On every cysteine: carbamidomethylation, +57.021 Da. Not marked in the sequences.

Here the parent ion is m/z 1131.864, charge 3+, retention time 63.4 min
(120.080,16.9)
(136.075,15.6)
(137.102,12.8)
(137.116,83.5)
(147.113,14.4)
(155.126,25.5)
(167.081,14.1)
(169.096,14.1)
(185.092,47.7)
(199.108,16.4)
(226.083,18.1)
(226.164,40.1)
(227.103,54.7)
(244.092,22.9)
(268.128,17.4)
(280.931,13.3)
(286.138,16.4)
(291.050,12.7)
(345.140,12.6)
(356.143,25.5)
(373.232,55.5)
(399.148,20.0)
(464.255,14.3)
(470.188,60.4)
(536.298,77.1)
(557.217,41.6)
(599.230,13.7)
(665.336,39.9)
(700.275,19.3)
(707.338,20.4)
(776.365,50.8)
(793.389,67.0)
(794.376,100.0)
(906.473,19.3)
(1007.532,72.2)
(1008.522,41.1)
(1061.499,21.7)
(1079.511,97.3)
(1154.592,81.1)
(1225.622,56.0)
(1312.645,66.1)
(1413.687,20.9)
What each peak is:
794.376 → b8
1079.511 → b11
137.116 → y1-H2O
1154.592 → y9
536.298 → y4
1007.532 → y8
793.389 → y6
1312.645 → y11
470.188 → int. PEEN
1225.622 → y10
373.232 → y3
227.103 → int. PE
776.365 → b8-H2O
185.092 → int. SP
557.217 → int. PEGDAS
226.164 → y2
665.336 → y5
155.126 → y1
356.143 → int. PEE
244.092 → int. EN
1061.499 → b11-H2O
1413.687 → y12
707.338 → b7
399.148 → int. PEGD
906.473 → y7
700.275 → int. PEENET
226.083 → int. EN-H2O
268.128 → int. PST-H2O
120.080 → F immonium
199.108 → int. TP
286.138 → int. PST
136.075 → Y immonium
464.255 → b4
167.081 → int. SP-H2O
599.230 → int. PEENE
345.140 → int. NET
Sequences that fit:
  K[Label:13C(6)15N(2)]TPEGDASPSTPEENETTTTSAFTIQEYFAK[Label:13C(6)15N(2)], near certain, 99%
Modifications: a heavy SILAC label on K1 and a heavy SILAC label on K31
Formula: C134[13C]12H221N31[15N]4O57
Bonds covered: 16 of 30
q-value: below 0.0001
Protein: PIN2/TERF1-interacting telomerase inhibitor 1 (PINX1, Q96BK5)
Location: 154-184
Taxon: Homo sapiens
Neutral mass: 3392.570 Da
Residues the ladder does not order: K1-E4, G5-A7, P9-T11, P12-T19

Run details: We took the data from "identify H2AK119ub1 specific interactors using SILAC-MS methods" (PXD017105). The biological material was derived from Homo sapiens. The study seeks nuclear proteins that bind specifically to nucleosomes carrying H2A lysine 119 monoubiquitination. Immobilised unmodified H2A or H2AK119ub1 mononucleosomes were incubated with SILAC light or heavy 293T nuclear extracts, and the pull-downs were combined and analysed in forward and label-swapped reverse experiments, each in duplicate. Conditions of this sample: strain: HEK293T; material: nuclear extract pull-down; extract: mononucleosome pull-down, in-gel digest; bait: H2AK119ub1 mononucleosome and unmodified H2A mononucleosome mixed. Enzyme: trypsin. Recorded with HCD fragmentation (instrument: Q Exactive).